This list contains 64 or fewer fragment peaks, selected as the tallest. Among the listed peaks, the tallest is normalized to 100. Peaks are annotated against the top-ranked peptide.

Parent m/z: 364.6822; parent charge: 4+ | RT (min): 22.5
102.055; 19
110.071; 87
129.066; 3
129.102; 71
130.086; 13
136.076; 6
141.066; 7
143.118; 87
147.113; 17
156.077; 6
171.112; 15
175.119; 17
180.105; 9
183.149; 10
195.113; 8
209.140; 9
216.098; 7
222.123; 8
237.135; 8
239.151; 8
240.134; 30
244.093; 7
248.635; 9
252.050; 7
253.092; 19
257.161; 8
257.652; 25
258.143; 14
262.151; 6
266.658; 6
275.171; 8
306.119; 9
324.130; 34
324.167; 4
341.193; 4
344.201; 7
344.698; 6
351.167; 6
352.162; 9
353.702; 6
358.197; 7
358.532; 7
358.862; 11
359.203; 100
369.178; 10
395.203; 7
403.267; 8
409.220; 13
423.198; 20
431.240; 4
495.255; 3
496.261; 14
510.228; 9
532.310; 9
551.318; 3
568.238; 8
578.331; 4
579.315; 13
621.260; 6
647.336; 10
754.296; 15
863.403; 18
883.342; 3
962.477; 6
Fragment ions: y1 147.113 | y2 275.171 | y3 403.267 | y4 532.310 | y4^2 266.658 | y5 647.336 | y5^2 324.167 | y7 863.403 | y8 962.477 | b2 171.112 | y1-18 129.102 | y1-17 130.086 | y2-18 257.161 | y2-17 258.143 | y4-18^2 257.652 | y7-18^2 423.198 | a2 143.118 | internal ADH 324.130 | internal DHV 352.162 | imm(E) 102.055 | imm(H) 110.071
Sequence: AVADHVSEDEKQK
Chance of being right: 99%
Close rivals: n/a
Modified residues: none
Molecular formula: C60H98N18O24
Precursor neutral mass: 1454.700 Da
Residues whose order the peaks leave open: A1-V2, A3-H5, S7-E8

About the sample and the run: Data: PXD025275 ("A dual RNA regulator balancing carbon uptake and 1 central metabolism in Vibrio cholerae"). Taxon: Vibrio cholerae O1 biovar El Tor str. N16961. Experimental condition: material: cell lysate immunoprecipitate; genotype: wild type with SPA-tagged vcdP over-expression plasmid; treatment: anti-FLAG pull-down; medium: LB; time: mid-log phase. Digestion of the proteins employed trypsin. Data were collected with HCD fragmentation on Q Exactive Plus.